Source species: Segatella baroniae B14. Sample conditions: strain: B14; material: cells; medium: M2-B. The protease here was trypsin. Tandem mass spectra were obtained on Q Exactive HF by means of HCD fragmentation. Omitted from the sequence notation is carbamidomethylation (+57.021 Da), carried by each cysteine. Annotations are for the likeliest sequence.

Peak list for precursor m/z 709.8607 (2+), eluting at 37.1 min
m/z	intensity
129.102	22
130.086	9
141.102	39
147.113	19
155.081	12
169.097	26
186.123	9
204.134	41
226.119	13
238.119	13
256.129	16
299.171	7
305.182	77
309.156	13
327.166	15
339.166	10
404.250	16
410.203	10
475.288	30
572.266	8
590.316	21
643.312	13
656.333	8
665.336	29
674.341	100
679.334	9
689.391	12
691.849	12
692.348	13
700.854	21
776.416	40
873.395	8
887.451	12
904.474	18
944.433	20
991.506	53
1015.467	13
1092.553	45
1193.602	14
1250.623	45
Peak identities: y1 +K (147.11), y2 +G (204.13), y3 +T (305.18), y4 +V (404.25), y5 +A (475.29), y6 +D (590.32), y8 +SV (776.42), y9 +Q (904.47), y10 +S (991.51), y11 +T (1092.55), y12 +T (1193.60), y13 +G (1250.62), y14^2+ +P (674.34), b2 +AP (169.10), b3 +G (226.12), b4 +T (327.17), b10 (944.43), b11 +A (1015.47), y1-18 (129.10), y1-17 (130.09), y2-18 (186.12), y9-17 (887.45), y14-18^2+ (665.34), b4-18 (309.16), b5-18 (410.20), a2 (141.10), a4 (299.17), precursor-18^2+ (700.85), internal PG (155.08), internal PGT-18 (238.12), internal PGT (256.13), internal PGTTSQ (572.27)
Call: APGTTSQSVDAVTGK - very strong, 99%
Formula: C58H99N17O24
Calculated mass: 1417.7049 Da
Mass error: +1.4 ppm
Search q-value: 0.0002
Protein: TonB-dependent receptor, plug (PBR_0581, D8DXS4)
Protein positions: 416-430
Observed mass: 1417.707 Da
Order taken from the database: S8-V9